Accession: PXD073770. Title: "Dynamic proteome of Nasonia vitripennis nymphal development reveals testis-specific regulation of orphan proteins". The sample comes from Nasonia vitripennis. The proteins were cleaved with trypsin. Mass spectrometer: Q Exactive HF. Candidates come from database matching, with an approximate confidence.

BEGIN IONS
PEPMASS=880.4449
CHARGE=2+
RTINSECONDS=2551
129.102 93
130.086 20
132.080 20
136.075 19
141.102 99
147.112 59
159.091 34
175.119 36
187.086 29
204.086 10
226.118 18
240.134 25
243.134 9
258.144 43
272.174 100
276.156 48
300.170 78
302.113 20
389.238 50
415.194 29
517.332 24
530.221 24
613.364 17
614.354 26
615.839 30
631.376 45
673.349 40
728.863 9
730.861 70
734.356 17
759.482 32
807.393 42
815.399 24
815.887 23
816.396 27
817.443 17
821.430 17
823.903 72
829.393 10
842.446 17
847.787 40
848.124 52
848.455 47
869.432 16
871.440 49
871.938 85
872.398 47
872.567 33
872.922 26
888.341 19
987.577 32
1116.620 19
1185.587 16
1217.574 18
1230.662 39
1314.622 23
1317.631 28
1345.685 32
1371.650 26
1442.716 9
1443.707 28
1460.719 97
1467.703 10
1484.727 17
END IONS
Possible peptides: {"LWDDNEDLKNKLEK": 0.99}
Mods: none | Molecular formula: C77H122N20O27 | Mass error: -2.0 ppm | Protein: Lamin Dm0 (100122279, A0A7M7GAW3) | Position in protein: 129-142 | Organism: Nasonia vitripennis | Measured neutral mass: 1758.875 Da
Assignments: 147.112 y1; 276.156 y2; 389.238 y3; 517.332 y4; 631.376 y5; 759.482 y6; 872.567 y7; 987.577 y8; 1116.620 y9; 1230.662 y10; 615.839 y10(2+); 1345.685 y11; 673.349 y11(2+); 1460.719 y12; 730.861 y12(2+); 823.903 y13(2+); 300.170 b2; 415.194 b3; 530.221 b4; 888.341 b7; 1371.650 b11; 1484.727 b12; 807.393 b13(2+); 129.102 y1-18; 130.086 y1-17; 258.144 y2-18; 613.364 y5-18; 614.354 y5-17; 1442.716 y12-18; 1443.707 y12-17; 815.399 y13-17(2+); 1467.703 b12-17; 734.356 b12-17(2+); 272.174 a2; 871.440 parent-18(2+); 871.938 parent-17(2+); 243.134 internal-LE; 302.113 internal-WD; 159.091 imm. W